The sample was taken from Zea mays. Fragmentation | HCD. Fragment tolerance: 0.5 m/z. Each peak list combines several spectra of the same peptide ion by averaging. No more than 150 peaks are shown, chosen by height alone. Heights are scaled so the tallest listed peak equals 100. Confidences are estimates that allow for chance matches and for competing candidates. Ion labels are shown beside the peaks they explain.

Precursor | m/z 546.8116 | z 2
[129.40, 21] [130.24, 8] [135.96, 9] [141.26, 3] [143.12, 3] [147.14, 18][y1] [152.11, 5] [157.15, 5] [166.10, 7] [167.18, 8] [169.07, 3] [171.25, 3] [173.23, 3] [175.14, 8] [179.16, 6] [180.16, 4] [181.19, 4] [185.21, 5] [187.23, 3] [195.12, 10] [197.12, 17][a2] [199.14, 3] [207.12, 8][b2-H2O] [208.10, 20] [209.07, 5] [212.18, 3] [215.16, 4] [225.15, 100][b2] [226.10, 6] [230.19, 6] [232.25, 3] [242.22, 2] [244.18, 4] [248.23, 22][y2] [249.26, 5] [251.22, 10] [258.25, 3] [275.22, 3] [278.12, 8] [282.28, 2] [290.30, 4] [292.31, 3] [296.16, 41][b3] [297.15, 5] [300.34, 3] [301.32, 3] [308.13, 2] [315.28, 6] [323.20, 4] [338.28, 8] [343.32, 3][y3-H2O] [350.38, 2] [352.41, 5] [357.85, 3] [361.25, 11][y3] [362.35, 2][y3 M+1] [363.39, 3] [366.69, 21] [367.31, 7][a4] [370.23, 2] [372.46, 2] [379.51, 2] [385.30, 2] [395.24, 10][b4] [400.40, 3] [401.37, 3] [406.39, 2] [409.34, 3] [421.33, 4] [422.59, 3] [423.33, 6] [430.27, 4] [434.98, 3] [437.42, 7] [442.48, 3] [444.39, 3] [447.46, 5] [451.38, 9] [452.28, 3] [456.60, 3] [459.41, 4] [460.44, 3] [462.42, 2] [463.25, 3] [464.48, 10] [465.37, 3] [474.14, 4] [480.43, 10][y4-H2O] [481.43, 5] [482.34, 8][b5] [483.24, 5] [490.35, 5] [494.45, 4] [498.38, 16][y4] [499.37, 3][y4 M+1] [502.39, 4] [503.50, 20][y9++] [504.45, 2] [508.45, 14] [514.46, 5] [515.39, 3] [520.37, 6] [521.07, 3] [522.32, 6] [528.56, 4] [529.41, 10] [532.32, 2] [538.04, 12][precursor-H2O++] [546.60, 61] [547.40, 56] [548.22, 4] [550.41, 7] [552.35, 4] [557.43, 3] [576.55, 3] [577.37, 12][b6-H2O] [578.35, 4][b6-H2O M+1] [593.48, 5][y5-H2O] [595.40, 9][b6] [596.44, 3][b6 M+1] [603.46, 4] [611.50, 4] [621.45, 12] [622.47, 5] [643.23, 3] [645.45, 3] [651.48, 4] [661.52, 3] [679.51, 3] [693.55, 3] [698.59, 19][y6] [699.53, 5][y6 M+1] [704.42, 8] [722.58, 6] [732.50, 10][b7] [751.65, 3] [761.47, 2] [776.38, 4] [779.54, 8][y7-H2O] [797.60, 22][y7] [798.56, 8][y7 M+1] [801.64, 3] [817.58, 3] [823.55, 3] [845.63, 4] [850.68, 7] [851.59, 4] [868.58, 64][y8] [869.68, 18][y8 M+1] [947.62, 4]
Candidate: SHAVSIHLTK
Confidence in the match: 99%
Elemental formula: C48H81N15O14 | Share of listed intensity explained: 42% | Order taken from the database: none